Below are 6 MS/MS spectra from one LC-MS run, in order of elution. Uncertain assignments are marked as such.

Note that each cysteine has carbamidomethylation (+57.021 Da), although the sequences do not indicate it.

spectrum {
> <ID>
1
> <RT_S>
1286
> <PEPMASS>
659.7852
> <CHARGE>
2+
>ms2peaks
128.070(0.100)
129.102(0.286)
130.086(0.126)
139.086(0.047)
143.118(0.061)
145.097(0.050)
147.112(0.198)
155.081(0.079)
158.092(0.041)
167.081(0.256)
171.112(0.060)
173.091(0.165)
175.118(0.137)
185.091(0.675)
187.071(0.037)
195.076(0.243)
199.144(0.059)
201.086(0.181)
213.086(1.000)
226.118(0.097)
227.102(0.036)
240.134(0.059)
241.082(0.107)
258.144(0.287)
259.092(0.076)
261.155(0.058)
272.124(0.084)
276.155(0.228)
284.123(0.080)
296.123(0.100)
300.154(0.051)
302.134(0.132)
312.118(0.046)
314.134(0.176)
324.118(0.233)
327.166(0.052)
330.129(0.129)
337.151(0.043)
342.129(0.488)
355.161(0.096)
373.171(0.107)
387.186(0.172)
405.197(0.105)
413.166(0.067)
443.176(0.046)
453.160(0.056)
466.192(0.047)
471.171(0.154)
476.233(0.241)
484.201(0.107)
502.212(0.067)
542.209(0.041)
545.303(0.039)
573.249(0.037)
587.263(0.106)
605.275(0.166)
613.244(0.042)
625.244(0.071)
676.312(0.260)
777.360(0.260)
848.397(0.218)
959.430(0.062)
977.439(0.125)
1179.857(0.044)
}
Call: (+26)-EGEEATAEAEEK
Certainty: 90%
Monoisotopic mass: 1317.5572 Da
Backbone bonds with an ion: 10 of 11
Neutral mass: 1317.556 Da
Order taken from the database: E1-G2
Fragment annotation: 128.070 (a_1), 129.102 (y_1-H2O), 130.086 (y_1-NH3), 145.097 (int AT-CO), 147.112 (y_1), 155.081 (int AT-H2O), 173.091 (int AT), 185.091 (a_2), 187.071 (int GE), 195.076 (b_2-H2O), 201.086 (int EA), 213.086 (b_2), 241.082 (int EE-H2O), 258.144 (y_2-H2O), 259.092 (int EE), 272.124 (int AEA), 276.155 (y_2), 284.123 (int EAT-H2O), 302.134 (int EAT), 312.118 (int EEA-H2O), 314.134 (a_3), 324.118 (b_3-H2O), 330.129 (int EEA), 342.129 (b_3), 373.171 (int EATA), 387.186 (y_3-H2O), 405.197 (y_3), 443.176 (a_4), 453.160 (b_4-H2O), 471.171 (b_4), 476.233 (y_4), 542.209 (b_5), 573.249 (y_11-H2O++), 587.263 (y_5-H2O), 605.275 (y_5), 625.244 (b_6-H2O), 676.312 (y_6), 777.360 (y_7), 848.397 (y_8), 959.430 (y_9-H2O), 977.439 (y_9)

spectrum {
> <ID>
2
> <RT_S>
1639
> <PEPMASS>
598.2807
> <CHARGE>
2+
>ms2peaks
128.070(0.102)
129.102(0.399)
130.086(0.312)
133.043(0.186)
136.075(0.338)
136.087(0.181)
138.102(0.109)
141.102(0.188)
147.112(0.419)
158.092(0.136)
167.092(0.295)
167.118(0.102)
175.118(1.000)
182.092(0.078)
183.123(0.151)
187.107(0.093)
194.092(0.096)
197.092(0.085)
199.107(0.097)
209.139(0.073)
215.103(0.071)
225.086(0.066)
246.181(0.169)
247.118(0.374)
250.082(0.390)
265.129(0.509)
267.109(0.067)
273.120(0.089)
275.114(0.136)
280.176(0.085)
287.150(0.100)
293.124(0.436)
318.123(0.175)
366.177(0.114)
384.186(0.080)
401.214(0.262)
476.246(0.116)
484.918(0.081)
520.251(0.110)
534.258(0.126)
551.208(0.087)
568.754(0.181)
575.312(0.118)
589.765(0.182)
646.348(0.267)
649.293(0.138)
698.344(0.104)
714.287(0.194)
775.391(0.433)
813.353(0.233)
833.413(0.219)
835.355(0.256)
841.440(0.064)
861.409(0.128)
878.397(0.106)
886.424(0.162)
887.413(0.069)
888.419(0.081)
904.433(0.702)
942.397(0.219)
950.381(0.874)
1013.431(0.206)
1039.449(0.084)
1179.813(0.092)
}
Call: (+26)-RAEVDTYCR
Certainty: 90%
Alternatives: FRTDEADDVK, probability 5%
The evidence is split between these peptides.
Monoisotopic mass: 1194.5452 Da
Backbone bonds with an ion: 7 of 8
Neutral mass: 1194.547 Da
Order taken from the database: D5-T6
Fragment annotation for the first candidate: 133.043 (imm C(cam)), 136.075 (imm Y), 158.092 (y_1-NH3), 175.118 (y_1), 183.123 (b_1), 318.123 (y_2-NH3), 366.177 (b_3-NH3), 589.765 (parent-NH3++), 698.344 (b_6), 714.287 (y_5), 813.353 (y_6), 833.413 (a_7), 861.409 (b_7), 942.397 (y_7), 1013.431 (y_8)

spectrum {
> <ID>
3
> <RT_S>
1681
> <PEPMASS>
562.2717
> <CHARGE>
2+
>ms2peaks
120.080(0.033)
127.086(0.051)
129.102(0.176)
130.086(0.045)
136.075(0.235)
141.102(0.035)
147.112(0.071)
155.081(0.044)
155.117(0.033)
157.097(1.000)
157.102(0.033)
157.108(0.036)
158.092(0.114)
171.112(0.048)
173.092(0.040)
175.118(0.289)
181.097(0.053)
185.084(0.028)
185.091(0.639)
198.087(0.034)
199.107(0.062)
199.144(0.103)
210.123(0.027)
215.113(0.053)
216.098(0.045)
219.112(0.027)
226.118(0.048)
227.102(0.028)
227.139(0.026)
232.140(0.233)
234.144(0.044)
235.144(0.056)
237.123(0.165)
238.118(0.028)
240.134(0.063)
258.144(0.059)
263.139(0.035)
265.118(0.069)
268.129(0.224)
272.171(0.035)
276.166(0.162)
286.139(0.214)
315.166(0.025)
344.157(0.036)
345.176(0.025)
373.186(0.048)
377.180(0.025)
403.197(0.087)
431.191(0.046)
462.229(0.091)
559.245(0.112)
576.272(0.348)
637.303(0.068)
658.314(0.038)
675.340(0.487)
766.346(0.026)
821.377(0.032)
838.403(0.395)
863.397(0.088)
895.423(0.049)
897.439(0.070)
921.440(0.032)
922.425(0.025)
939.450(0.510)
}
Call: (+26)-SATYVNTEGR
Certainty: 65%
Neutral mass: 1122.529 Da
Fragment annotation: 136.075 (imm Y), 155.081 (int AT-H2O), 157.097 (a_2), 157.108 (y_1-H2O), 158.092 (y_1-NH3), 173.092 (int AT), 175.118 (y_1), 185.091 (b_2), 198.087 (int NT-H2O), 215.113 (y_2-NH3), 216.098 (int NT), 232.140 (y_2), 235.144 (int YV-CO), 237.123 (int TY-CO), 258.144 (a_3), 263.139 (int YV), 265.118 (int TY), 268.129 (b_3-H2O), 286.139 (b_3), 315.166 (int VNT), 344.157 (y_3-NH3), 377.180 (int YVN), 431.191 (b_4-H2O), 462.229 (y_4), 559.245 (y_5-NH3), 576.272 (y_5), 658.314 (y_6-NH3), 675.340 (y_6), 821.377 (y_7-NH3), 838.403 (y_7), 921.440 (y_8-H2O), 922.425 (y_8-NH3), 939.450 (y_8)

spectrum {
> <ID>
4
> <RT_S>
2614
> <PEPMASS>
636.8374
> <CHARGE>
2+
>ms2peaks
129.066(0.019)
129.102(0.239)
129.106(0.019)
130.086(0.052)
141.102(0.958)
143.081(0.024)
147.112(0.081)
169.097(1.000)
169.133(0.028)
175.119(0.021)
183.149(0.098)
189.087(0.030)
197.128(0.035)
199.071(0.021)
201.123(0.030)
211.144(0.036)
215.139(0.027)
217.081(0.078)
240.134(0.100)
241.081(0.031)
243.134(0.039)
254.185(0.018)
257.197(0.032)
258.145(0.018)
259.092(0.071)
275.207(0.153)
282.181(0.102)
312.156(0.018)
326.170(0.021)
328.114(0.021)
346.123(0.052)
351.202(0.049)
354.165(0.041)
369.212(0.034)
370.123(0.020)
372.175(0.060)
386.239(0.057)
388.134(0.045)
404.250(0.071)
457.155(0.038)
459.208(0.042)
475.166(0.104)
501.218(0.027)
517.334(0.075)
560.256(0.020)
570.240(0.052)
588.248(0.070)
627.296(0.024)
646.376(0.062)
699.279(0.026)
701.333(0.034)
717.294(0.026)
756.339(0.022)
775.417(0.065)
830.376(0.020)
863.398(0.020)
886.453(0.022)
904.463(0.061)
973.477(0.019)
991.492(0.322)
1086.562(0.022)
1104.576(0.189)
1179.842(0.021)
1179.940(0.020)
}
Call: (+26)-AALSEEELEKK
Certainty: 80%
Neutral mass: 1271.660 Da
Fragment annotation: 129.102 (y_1-H2O), 130.086 (y_1-NH3), 141.102 (a_2), 147.112 (y_1), 169.097 (b_2), 189.087 (int SE-CO), 199.071 (int SE-H2O), 201.123 (int LS), 215.139 (int EL-CO), 217.081 (int SE), 240.134 (int EK-H2O), 241.081 (int EE-H2O), 243.134 (int EL), 254.185 (a_3), 257.197 (y_2-H2O), 258.145 (int EK), 259.092 (int EE), 275.207 (y_2), 282.181 (b_3), 328.114 (int SEE-H2O), 346.123 (int SEE), 351.202 (b_4-H2O), 354.165 (int EEL-H2O), 369.212 (b_4), 370.123 (int EEE-H2O), 372.175 (int EEL), 386.239 (y_3-H2O), 388.134 (int EEE), 404.250 (y_3), 459.208 (int LSEE), 475.166 (int SEEE), 501.218 (int EEEL), 517.334 (y_4), 627.296 (b_6), 646.376 (y_5), 756.339 (b_7), 775.417 (y_6), 886.453 (y_7-H2O), 904.463 (y_7), 973.477 (y_8-H2O), 991.492 (y_8), 1086.562 (y_9-H2O), 1104.576 (y_9)

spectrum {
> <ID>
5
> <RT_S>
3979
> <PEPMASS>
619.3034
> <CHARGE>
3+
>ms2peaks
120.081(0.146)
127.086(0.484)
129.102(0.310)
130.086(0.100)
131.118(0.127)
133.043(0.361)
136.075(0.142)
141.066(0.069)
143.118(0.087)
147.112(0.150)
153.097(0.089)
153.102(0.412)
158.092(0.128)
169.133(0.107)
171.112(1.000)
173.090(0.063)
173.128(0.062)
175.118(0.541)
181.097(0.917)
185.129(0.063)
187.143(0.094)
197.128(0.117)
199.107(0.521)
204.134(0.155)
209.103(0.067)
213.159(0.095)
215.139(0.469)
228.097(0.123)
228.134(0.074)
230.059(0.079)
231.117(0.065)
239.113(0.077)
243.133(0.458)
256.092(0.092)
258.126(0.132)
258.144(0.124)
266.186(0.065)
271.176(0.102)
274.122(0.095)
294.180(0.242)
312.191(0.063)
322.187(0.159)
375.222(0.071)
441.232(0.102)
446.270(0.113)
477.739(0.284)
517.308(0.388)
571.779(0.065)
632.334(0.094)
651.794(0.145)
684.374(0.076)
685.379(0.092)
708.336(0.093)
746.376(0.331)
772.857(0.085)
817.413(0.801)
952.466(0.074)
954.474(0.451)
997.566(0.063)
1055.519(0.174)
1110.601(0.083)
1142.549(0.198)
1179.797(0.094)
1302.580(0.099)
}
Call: (+26)-ATIELCSTHANDASALR
Certainty: 85%
Monoisotopic mass: 1854.8894 Da
Backbone bonds with an ion: 13 of 16
Neutral mass: 1854.888 Da
Order taken from the database: A1-T2, S14-L16
Fragment annotation: 133.043 (imm C(cam)), 158.092 (y_1-NH3), 171.112 (a_2), 175.118 (y_1), 181.097 (b_2-H2O), 185.129 (int AL), 187.143 (int TI-CO), 197.128 (int TI-H2O), 199.107 (b_2), 209.103 (int HA), 215.139 (int TI), 239.113 (int TH), 243.133 (int IE), 271.176 (y_2-NH3), 274.122 (int LC), 294.180 (b_3-H2O), 312.191 (b_3), 441.232 (b_4), 446.270 (y_4), 477.739 (y_9++), 517.308 (y_5), 571.779 (y_11++), 632.334 (y_6), 651.794 (y_12++), 708.336 (y_13++), 746.376 (y_7), 772.857 (y_14++), 817.413 (y_8), 954.474 (y_9), 1055.519 (y_10), 1142.549 (y_11), 1302.580 (y_12)

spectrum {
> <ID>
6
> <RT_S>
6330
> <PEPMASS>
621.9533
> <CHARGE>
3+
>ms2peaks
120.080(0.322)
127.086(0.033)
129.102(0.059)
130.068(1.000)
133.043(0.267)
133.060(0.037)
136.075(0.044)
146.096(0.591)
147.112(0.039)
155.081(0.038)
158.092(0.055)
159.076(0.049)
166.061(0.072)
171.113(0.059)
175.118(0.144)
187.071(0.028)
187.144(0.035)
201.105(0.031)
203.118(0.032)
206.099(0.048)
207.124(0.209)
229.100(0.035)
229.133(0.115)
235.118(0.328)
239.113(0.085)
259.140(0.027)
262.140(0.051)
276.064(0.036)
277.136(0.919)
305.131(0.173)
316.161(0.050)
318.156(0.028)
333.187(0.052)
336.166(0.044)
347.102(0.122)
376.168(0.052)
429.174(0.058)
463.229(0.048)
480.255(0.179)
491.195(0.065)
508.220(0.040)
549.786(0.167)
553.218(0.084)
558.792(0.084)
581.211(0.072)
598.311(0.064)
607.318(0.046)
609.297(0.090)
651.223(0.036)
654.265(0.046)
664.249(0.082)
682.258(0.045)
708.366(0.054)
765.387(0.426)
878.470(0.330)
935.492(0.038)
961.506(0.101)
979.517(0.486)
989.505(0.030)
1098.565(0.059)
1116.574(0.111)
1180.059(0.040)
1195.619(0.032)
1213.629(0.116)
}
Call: (+26)-FMADCPHTIGVEFGTR
Certainty: 90%
Monoisotopic mass: 1862.8444 Da
Backbone bonds with an ion: 13 of 15
Neutral mass: 1862.838 Da
Order taken from the database: F1-M2, G14-T15
Fragment annotation: 120.080 (imm F), 133.043 (imm C(cam)), 146.096 (a_1), 158.092 (y_1-NH3), 159.076 (int GT), 171.113 (int IG), 175.118 (y_1), 187.071 (int AD), 207.124 (int PH-CO), 235.118 (int PH), 239.113 (int HT), 259.140 (y_2-NH3), 276.064 (int DC), 277.136 (a_2), 305.131 (b_2), 316.161 (y_3-NH3), 318.156 (int PHT-H2O), 333.187 (y_3), 336.166 (int PHT), 347.102 (int ADC), 376.168 (b_3), 463.229 (y_4-NH3), 480.255 (y_4), 491.195 (b_4), 549.786 (y_10-H2O++), 558.792 (y_10++), 598.311 (y_11-H2O++), 607.318 (y_11++), 609.297 (y_5), 651.223 (b_5), 708.366 (y_6), 765.387 (y_7), 878.470 (y_8), 961.506 (y_9-H2O), 979.517 (y_9), 1098.565 (y_10-H2O), 1116.574 (y_10), 1195.619 (y_11-H2O), 1213.629 (y_11)

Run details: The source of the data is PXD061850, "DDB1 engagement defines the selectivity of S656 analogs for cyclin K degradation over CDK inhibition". The specimen is from Homo sapiens. The digesting enzyme was trypsin. The measurements used Q Exactive HF as the mass spectrometer and HCD for fragmentation.